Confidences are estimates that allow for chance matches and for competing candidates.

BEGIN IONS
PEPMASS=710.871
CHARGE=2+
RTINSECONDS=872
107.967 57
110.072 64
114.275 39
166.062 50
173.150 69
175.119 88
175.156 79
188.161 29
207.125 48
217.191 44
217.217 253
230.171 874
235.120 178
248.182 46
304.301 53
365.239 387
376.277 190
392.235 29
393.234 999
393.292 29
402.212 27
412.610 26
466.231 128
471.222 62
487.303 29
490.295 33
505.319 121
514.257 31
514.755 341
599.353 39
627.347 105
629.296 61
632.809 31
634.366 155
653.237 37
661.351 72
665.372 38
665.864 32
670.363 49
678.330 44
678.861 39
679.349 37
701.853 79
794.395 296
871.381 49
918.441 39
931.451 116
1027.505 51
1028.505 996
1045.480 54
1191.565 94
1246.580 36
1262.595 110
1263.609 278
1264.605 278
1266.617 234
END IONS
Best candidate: [TMT6plex]-YPHC[Carbamidomethyl]EEK[TMT6plex], probability 0.99
Elemental formula: C57[13C]8H99N13[15N]2O18S
Calculated monoisotopic mass: 1419.7222 Da
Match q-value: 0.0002
Protein's organism: Rattus norvegicus
Measured neutral mass: 1419.727 Da
Interpreted peaks: immonium H at 110.072 | internal PH-CO at 207.125 | tag ion at 230.171 | internal PH at 235.120 | a1 at 365.239 | y1 at 376.277 | b1 at 393.234 | y5++ at 466.231 | y2-H2O at 487.303 | b2 at 490.295 | y2 at 505.319 | y6++ at 514.755 | a3 at 599.353 | b3 at 627.347 | y3 at 634.366 | internal PHC[Carbamidomethyl]EE at 653.237 | y4 at 794.395 | y5 at 931.451 | y6 at 1028.505 | b6 at 1045.480

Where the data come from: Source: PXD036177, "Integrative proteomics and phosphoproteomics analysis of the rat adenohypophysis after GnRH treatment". The sample was taken from Rattus norvegicus. Recorded for this sample: material: adenohypophysis; multiplexed conditions: negative control and GnRH (gonadorelin) treated. The digestion used trypsin. How were the spectra acquired? On Q Exactive HF, using HCD.